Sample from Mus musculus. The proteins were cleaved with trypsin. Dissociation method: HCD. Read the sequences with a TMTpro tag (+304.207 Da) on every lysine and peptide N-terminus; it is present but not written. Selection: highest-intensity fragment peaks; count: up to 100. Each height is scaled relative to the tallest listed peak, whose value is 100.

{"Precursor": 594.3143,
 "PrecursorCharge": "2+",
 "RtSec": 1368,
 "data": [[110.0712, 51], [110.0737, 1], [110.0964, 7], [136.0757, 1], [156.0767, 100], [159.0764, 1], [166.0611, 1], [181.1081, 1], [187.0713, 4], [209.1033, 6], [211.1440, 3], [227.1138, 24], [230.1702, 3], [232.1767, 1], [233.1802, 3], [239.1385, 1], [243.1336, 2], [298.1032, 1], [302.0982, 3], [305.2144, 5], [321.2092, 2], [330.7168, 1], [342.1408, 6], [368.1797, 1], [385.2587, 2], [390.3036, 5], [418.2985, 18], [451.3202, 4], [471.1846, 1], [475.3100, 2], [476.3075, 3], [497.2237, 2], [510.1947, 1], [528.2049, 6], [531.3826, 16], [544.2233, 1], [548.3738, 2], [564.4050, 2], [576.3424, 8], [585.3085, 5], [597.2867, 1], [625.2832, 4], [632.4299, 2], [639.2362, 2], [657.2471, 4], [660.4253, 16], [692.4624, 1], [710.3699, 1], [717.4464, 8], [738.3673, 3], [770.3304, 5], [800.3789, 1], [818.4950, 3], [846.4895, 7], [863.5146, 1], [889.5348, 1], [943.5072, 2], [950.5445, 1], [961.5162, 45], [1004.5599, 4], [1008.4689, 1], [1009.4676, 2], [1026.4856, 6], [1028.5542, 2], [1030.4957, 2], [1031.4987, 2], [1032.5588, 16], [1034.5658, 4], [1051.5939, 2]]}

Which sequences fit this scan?
LLEGEDAH, 99%

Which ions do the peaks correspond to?
156.0767: y1, 110.0712: imm. H, 961.5162: b6, 227.1138: y2, 418.2985: b1, 660.4253: b3, 531.3826: b2, 1032.5588: b7, 717.4464: b4, 846.4895: b5, 528.2049: y5, 342.1408: y3, 209.1033: y2-H2O, 390.3036: a1, 305.2144: whole tag, 770.3304: y7, 585.3085: parent-H2O²⁺, 1004.5599: a7, 657.2471: y6, 187.0713: internal-EG, 302.0982: internal-GED, 818.4950: a5, 639.2362: y6-H2O, 632.4299: a3, 943.5072: b6-H2O, 243.1336: internal-LE, 510.1947: y5-H2O, 471.1846: y4, 159.0764: internal-EG-CO